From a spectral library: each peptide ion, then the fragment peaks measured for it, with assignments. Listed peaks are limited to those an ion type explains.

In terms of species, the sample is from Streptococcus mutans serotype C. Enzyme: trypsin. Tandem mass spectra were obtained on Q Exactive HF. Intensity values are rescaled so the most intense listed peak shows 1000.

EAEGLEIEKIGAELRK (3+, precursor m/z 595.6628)
peak(129.102, 1000) (y1-H2O)
peak(130.086, 73) (y1-NH3)
peak(147.113, 208) (y1)
peak(173.093, 204) (a2)
peak(183.077, 70) (b2-H2O)
peak(201.087, 87) (b2)
peak(369.139, 154) (b4-H2O)
peak(416.298, 80) (y3)
peak(457.792, 149) (y8²⁺)
peak(522.315, 75) (y9²⁺)
peak(578.853, 80) (y10²⁺)
peak(616.378, 57) (y5)
peak(643.377, 171) (y11²⁺)
peak(673.402, 596) (y6)
peak(699.918, 79) (y12²⁺)
peak(786.484, 301) (y7)
peak(792.957, 65) (y14²⁺)
peak(914.579, 54) (y8)
Conf.: near certain

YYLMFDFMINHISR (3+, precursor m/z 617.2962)
peak(136.076, 1000) (Imm-Y)
peak(175.118, 58) (y1)
peak(262.147, 60) (y2)
peak(299.138, 409) (a2)
peak(327.134, 113) (b2)
peak(626.330, 202) (y5)
peak(739.414, 120) (y6)
peak(870.463, 114) (y7)
peak(1017.515, 72) (y8)
peak(1132.548, 201) (y9)
peak(1279.613, 65) (y10)
Conf.: near certain

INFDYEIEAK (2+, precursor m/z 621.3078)
peak(86.097, 1000) (Imm-L/I)
peak(120.081, 270) (Imm-F)
peak(129.102, 230) (y1-H2O)
peak(130.087, 80) (y1-NH3)
peak(136.076, 234) (Imm-Y)
peak(147.113, 92) (y1)
peak(200.140, 59) (a2)
peak(201.124, 47) (y2-NH3)
peak(211.107, 74) (b2-NH3)
peak(215.140, 24) (int(EI-CO))
peak(218.150, 100) (y2)
peak(228.134, 173) (b2)
peak(234.123, 48) (int(NF-CO))
peak(235.109, 12) (int(FD-CO))
peak(243.134, 19) (int(EI))
peak(251.102, 20) (int(DY-CO))
peak(262.119, 19) (int(NF))
peak(263.103, 17) (int(FD))
peak(279.099, 15) (int(DY))
peak(293.113, 51) (int(YE))
peak(314.170, 15) (int(IEA))
peak(329.182, 83) (y3-H2O)
peak(347.193, 69) (y3)
peak(377.146, 15) (int(NFD))
peak(408.141, 67) (int(DYE))
peak(426.164, 12) (int(FDY))
peak(460.276, 93) (y4)
peak(555.210, 51) (int(FDYE))
peak(589.320, 44) (y5)
peak(752.382, 101) (y6)
peak(867.406, 102) (y7)
peak(1014.477, 153) (y8)
peak(1128.530, 63) (y9)
Conf.: near certain

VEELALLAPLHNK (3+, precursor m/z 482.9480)
peak(102.055, 162) (Imm-E)
peak(110.071, 330) (Imm-H)
peak(129.102, 221) (y1-H2O)
peak(130.086, 34) (y1-NH3)
peak(157.133, 185) (int(LA-CO))
peak(185.129, 182) (int(LA))
peak(201.123, 559) (a2)
peak(215.139, 240) (int(EL-CO))
peak(229.118, 347) (b2)
peak(243.134, 172) (int(EL))
peak(252.109, 207) (int(HN))
peak(259.092, 177) (int(EE))
peak(261.155, 178) (y2)
peak(296.159, 55) (int(ELA-H2O))
peak(298.213, 152) (int(LAL))
peak(304.678, 244) (y5²⁺)
peak(314.170, 272) (int(ELA))
peak(348.203, 191) (int(PLH))
peak(354.167, 203) (int(EEL-H2O))
peak(358.161, 146) (b3)
peak(372.176, 151) (int(EEL))
peak(381.186, 61) (y3-NH3)
peak(398.214, 577) (y3)
peak(443.214, 129) (int(EELA))
peak(462.245, 64) (int(PLHN))
peak(511.297, 132) (y4)
peak(542.280, 207) (b5)
peak(591.326, 74) (y5-NH3)
peak(608.349, 1000) (y5)
peak(655.369, 166) (b6)
peak(679.385, 548) (y6)
peak(792.473, 273) (y7)
peak(905.549, 163) (y8)
peak(976.588, 181) (y9)
Conf.: near certain

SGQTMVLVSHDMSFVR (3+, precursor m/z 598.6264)
peak(145.060, 259) (b2)
peak(175.119, 175) (y1)
peak(185.164, 220) (int(VL-CO))
peak(186.086, 103) (int(GQ))
peak(187.107, 28) (int(VS))
peak(197.103, 33) (int(SH-CO))
peak(203.121, 145) (int(MV-CO))
peak(205.100, 169) (int(TM-CO))
peak(212.102, 56) (int(QT-H2O))
peak(213.159, 189) (int(VL))
peak(225.097, 127) (int(SH))
peak(230.113, 39) (int(QT))
peak(231.116, 184) (int(MV))
peak(233.095, 285) (int(TM))
peak(245.124, 28) (a3)
peak(253.092, 46) (int(HD))
peak(269.124, 37) (int(GQT-H2O))
peak(273.119, 129) (b3)
peak(274.187, 39) (y2)
peak(287.136, 35) (int(GQT))
peak(314.150, 45) (int(TMV-H2O))
peak(332.163, 239) (int(TMV))
peak(340.124, 67) (int(SHD))
peak(344.198, 100) (int(MVL))
peak(356.156, 64) (b4-H2O)
peak(374.166, 78) (b4)
peak(421.255, 73) (y3)
peak(439.191, 26) (int(VSHD))
peak(445.248, 61) (int(TMVL))
peak(446.208, 277) (y7²⁺)
peak(480.722, 33) (y8-H2O²⁺)
peak(487.196, 29) (b5-H2O)
peak(489.726, 290) (y8²⁺)
peak(508.286, 135) (y4)
peak(539.261, 189) (y9²⁺)
peak(595.801, 244) (y10²⁺)
peak(639.328, 405) (y5)
peak(645.335, 160) (y11²⁺)
peak(710.852, 66) (y12²⁺)
peak(737.327, 26) (y6-NH3)
peak(754.353, 594) (y6)
peak(761.380, 72) (y13²⁺)
peak(891.411, 339) (y7)
peak(960.431, 53) (y8-H2O)
peak(978.443, 1000) (y8)
peak(1059.506, 28) (y9-H2O)
peak(1077.512, 495) (y9)
peak(1190.594, 290) (y10)
peak(1289.666, 89) (y11)
Conf.: near certain